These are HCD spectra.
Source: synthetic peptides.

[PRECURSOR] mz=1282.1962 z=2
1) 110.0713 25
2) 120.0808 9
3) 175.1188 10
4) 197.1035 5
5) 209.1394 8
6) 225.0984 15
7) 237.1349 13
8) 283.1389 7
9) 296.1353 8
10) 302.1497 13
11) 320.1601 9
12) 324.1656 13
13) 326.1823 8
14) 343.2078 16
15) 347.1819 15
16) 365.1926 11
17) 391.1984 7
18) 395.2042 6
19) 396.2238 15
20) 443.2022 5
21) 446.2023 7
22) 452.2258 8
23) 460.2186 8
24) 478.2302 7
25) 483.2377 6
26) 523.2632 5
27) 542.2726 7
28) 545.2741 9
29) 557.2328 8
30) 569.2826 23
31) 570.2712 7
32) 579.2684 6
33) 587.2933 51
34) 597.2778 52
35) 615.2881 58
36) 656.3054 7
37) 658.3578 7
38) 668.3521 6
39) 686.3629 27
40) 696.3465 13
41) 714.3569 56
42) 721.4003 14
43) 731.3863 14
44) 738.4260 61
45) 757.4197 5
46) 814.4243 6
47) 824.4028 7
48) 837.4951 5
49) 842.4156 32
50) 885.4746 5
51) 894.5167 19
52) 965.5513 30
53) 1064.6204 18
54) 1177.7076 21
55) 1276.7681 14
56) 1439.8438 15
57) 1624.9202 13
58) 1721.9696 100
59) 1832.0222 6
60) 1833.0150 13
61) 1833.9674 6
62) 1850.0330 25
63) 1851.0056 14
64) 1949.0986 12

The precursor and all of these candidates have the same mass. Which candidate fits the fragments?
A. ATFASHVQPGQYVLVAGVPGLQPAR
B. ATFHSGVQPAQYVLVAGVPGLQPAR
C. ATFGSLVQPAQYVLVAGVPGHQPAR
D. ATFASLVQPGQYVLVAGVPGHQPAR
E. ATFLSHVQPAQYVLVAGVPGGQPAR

Option A: ATFASHVQPGQYVLVAGVPGLQPAR. Matched ions (b and y): 20 for A, 11 for B, 3 for C, 5 for D and 3 for E.

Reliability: very high, 99%
Marked peaks:
y17	1721.9696
y7	738.4260
b6	615.2881
b7	714.3569
b6-H2O	597.2778
a6	587.2933
b8	842.4156
y10	965.5513
a7	686.3629
y18	1850.0330
immonium H	110.0713
y12	1177.7076
y9	894.5167
y11	1064.6204
y3	343.2078
internal-PGLQ	396.2238
internal-SH	225.0984
y14	1439.8438
y7-NH3	721.4003
y13	1276.7681
y18-NH3	1833.0150
b3-H2O	302.1497
b7-H2O	696.3465
internal-SHV	324.1656
y16	1624.9202
internal-HV	237.1349
y19	1949.0986
internal-HVQ	365.1926
y1	175.1188
immonium F	120.0808
internal-PGQYV	545.2741
b3	320.1601
internal-HV-CO	209.1394
y3-NH3	326.1823
internal-ASH	296.1353
internal-SHVQ	452.2258
b5-H2O	460.2186
b8-H2O	824.4028
internal-PGQYVL	658.3578
b4	391.1984
internal-PGQY	446.2023
b5	478.2302
internal-QPG	283.1389
a8	814.4243
internal-ASHV	395.2042
internal-FASH	443.2022
y8	837.4951
internal-SH-CO	197.1035